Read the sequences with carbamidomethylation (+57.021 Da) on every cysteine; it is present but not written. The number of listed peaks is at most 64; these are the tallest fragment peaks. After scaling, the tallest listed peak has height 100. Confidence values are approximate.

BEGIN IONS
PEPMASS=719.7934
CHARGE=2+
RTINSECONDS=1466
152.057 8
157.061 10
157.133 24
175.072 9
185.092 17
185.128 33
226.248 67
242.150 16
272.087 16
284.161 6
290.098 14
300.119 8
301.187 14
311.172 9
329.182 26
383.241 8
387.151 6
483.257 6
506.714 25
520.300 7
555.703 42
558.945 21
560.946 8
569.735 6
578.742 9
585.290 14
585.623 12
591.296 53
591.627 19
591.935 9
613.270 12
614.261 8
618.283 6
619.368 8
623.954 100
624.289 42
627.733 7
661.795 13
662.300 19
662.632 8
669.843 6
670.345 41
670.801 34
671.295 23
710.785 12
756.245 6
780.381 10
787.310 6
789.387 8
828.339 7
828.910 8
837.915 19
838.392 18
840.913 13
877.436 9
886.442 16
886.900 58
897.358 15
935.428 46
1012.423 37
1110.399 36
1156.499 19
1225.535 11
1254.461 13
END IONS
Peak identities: a_2 at 157.133, y_2-H3PO4 at 185.092, b_2 at 185.128, b_3 at 242.150, y_3-H3PO4 at 300.119, a_4 at 301.187, b_4-H2O at 311.172, b_4 at 329.182, PQEK internal at 483.257, y_9-H3PO4^2 at 506.714, y_9^2 at 555.703, y_11-H3PO4^2 at 578.742, b_12-H3PO4^2 at 613.270, y_12-H3PO4^2 at 614.261, y_11^2 at 627.733, prec-H3PO4^2 at 670.801, prec-H2O^2 at 710.785, y_6 at 756.245, y_7-H3PO4 at 787.310, y_9-H3PO4 at 1012.423, y_9 at 1110.399, b_12-H3PO4 at 1225.535, y_11 at 1254.461
Rank 1: LAGSPQEKDDDS(+79.97)P, 99%
Elemental formula: C55H88N15O28P | Monoisotopic mass: 1437.5661 Da | Precursor mass error: +4.3 ppm | Neutral mass: 1437.572 Da | Specificity: one end was not made by the enzyme

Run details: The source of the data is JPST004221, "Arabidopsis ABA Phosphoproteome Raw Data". The sample comes from Arabidopsis thaliana. Experimental condition: strain: Col-0; genotype: wild type; material: shoot; treatment: abscisic acid (ABA); dose: 50 µM; time: 90 min; extract: phosphopeptide enrichment (HAMMOC). Digested with trypsin. The fragmentation method was HCD, and the measurements were made on Q Exactive.